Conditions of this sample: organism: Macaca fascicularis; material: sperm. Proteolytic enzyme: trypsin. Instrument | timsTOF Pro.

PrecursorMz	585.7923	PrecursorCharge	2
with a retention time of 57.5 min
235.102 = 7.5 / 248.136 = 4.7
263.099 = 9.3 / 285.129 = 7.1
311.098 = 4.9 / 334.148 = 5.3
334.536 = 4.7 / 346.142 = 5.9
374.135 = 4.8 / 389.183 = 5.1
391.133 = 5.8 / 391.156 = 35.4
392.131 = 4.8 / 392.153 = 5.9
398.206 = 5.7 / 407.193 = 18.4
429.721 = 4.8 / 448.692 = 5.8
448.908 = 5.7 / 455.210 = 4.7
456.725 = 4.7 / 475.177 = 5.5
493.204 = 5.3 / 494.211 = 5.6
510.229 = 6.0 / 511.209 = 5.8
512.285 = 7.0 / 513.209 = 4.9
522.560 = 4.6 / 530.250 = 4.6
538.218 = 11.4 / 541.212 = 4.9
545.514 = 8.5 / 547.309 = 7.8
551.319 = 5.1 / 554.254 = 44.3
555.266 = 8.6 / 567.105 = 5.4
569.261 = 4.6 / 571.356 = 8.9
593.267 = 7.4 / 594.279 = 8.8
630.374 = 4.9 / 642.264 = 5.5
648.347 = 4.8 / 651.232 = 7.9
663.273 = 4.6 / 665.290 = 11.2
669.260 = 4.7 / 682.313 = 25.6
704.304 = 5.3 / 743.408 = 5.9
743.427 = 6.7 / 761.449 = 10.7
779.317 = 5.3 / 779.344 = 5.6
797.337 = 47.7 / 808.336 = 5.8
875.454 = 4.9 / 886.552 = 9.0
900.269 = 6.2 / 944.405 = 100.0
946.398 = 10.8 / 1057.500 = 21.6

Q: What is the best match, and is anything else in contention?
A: LLFDQFMEK
Chance of being right: 99%

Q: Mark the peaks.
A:
407.193: y3
554.254: y4
682.313: y5
797.337: y6
944.405: y7
1057.500: y8
389.183: y3-H2O
665.290: y5-NH3
779.344: y6-H2O
235.102: internal FD-CO
263.099: internal FD
391.156: internal FDQ
538.218: internal FDQF